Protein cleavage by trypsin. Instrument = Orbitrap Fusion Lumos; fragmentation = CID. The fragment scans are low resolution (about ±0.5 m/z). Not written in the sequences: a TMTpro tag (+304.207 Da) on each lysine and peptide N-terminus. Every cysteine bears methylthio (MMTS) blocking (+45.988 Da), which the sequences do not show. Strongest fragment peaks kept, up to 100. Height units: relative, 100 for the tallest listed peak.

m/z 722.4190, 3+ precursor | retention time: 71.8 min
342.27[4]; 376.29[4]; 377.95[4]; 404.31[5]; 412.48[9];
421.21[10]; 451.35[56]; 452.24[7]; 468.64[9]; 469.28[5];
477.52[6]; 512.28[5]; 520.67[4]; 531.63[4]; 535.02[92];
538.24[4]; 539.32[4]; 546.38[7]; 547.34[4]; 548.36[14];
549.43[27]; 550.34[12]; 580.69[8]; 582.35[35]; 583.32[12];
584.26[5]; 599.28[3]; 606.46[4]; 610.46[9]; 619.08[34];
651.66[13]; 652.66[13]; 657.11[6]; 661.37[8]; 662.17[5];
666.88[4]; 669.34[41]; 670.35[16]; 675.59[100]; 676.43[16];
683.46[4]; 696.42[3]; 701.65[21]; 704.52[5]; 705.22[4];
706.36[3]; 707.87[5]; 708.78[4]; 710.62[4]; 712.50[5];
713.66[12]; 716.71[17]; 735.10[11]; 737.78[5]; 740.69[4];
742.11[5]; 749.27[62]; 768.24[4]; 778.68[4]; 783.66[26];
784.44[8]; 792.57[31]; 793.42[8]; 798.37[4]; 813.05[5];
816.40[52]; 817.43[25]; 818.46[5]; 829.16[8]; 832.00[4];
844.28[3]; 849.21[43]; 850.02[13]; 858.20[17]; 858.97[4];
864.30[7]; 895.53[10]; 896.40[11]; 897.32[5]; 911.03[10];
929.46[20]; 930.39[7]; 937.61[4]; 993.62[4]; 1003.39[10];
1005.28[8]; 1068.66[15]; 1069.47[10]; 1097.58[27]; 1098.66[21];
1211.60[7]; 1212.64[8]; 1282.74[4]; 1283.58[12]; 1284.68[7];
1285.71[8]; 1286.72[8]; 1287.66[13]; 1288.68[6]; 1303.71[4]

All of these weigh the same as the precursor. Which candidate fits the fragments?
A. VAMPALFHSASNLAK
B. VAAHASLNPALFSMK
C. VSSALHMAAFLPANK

It is B, VAAHASLNPALFSMK. Matched b and y ion counts: 7 for A, 25 for B and 5 for C.

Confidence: 99%
Ions assigned:
* 675.59 = b11++
* 535.02 = b8++
* 749.27 = b12++
* 451.35 = y1
* 816.40 = y4
* 669.34 = y3
* 582.35 = y2
* 619.08 = b10++
* 792.57 = b13++
* 549.43 = y7++
* 1097.58 = y7
* 817.43 = y4 isotope
* 1098.66 = y7 isotope
* 929.46 = y5
* 858.20 = b14++
* 716.71 = precursor-H2O+++
* 670.35 = y3 isotope
* 1068.66 = b8
* 1069.47 = b8 isotope
* 421.21 = b6++
* 930.39 = y5 isotope
* 452.24 = y1 isotope
* 1211.60 = y8
* 546.38 = b3
* 404.31 = b1
* 376.29 = a1
* 798.37 = y4-H2O
* 683.46 = b4
* 606.46 = y8++